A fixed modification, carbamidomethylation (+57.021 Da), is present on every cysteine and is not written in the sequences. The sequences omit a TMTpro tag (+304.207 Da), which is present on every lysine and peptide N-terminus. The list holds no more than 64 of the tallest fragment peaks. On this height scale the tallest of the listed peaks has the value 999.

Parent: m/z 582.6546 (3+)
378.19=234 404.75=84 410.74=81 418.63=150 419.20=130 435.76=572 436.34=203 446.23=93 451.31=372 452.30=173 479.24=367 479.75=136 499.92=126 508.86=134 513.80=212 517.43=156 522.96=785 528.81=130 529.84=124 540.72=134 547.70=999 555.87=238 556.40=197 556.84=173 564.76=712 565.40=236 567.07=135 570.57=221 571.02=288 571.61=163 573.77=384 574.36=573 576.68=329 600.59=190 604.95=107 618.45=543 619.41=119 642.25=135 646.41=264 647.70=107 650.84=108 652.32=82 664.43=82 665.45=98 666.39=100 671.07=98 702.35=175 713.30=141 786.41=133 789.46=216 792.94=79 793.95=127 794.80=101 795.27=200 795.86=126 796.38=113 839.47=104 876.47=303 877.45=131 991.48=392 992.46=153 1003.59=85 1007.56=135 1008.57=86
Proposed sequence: LTVHDSSQGATAVR
Estimated confidence: 0.99
Modified residues: only the fixed ones | Elemental formula: C67[13C]7H125N21[15N]2O25 | Intensity explained: 42% | Organism: Streptomyces formicae | Residues whose order the peaks leave open: L1-V3, T11-V13
Matched peaks:
- y4+, 446.23
- y5+, 517.43
- y6+, 574.36
- y7+, 702.35
- y8+, 789.46
- y9+, 876.47
- y10+, 991.48
- y11++, 564.76
- b3+, 618.45
- b5++, 435.76
- b6++, 479.24
- b7++, 522.96
- b10++, 650.84
- b13++, 786.41
- p-H2O+++, 576.68
- b3+ 13C, 619.41
- y9+ 13C, 877.45
- y10+ 13C, 992.46

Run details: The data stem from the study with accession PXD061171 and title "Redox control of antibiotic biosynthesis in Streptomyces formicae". Organism(s): Streptomyces formicae. The peptides result from digestion with trypsin. The peptide ions were fragmented by CID; the mass spectrometer was Orbitrap Eclipse. Fragment m/z values are accurate only to about 0.5.